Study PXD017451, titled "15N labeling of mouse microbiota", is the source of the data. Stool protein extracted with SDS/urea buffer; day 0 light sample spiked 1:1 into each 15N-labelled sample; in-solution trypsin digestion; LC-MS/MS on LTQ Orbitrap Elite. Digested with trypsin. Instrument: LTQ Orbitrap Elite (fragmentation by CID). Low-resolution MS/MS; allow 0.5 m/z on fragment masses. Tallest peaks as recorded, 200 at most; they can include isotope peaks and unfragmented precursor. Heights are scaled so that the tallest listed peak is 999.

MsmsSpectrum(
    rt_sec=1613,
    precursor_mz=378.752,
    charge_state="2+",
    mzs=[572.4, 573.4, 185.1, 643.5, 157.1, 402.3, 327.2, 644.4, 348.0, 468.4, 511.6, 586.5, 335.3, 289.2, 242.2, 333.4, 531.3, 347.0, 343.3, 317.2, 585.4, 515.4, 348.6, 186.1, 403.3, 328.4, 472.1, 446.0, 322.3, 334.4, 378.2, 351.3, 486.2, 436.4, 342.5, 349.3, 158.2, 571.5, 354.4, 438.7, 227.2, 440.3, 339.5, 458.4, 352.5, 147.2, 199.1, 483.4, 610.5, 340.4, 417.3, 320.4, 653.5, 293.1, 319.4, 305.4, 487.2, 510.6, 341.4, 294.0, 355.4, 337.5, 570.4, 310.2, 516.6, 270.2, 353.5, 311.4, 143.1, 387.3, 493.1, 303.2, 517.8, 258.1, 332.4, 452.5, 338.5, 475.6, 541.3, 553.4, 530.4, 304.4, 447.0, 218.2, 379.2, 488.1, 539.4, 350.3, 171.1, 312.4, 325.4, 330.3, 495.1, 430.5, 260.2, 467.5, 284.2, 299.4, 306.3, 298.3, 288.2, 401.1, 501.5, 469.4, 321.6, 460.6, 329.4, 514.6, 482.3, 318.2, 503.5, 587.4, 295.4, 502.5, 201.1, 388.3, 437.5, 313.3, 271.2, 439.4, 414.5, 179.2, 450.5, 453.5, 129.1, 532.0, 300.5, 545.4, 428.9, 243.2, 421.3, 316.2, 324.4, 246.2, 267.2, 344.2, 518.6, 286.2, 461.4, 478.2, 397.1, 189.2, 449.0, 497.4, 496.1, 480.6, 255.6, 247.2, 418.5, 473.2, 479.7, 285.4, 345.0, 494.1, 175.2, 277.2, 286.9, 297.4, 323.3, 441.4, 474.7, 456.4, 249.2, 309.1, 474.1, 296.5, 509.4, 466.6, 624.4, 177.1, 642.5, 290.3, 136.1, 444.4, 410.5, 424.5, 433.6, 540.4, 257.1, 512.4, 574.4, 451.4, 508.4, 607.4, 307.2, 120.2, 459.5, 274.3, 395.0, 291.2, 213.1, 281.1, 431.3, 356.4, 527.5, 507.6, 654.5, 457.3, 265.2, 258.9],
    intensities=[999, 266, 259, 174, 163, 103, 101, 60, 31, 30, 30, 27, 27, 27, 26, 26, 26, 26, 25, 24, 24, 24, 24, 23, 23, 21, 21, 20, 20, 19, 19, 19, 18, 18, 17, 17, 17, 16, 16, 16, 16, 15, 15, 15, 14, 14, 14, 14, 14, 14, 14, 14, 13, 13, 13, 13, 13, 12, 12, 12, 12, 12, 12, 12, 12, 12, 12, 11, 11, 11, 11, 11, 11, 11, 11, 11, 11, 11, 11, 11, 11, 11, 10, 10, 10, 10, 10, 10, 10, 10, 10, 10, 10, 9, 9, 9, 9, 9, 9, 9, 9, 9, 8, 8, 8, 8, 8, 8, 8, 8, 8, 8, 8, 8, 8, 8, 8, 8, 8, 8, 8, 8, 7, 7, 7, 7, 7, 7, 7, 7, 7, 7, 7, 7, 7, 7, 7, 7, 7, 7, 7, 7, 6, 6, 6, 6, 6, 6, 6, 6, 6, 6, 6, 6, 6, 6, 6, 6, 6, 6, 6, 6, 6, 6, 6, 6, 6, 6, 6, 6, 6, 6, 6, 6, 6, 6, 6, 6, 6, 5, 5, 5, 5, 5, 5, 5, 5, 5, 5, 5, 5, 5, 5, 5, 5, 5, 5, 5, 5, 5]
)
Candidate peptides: {"LAGILAAK": "very strong, 99%"}
Mods: none | Calculated monoisotopic mass: 755.4905 Da | Neutral mass: 755.489 Da
Fragment ions: 157.1 = a2 | 185.1 = b2 | 242.2 = b3 | 289.2 = y3 | 327.2 = a4 | 402.3 = y4 | 403.3 = y4 M+1 | 468.4 = b5 | 469.4 = b5 M+1 | 515.4 = y5 | 572.4 = y6 | 573.4 = y6 M+1 | 643.5 = y7 | 644.4 = y7 M+1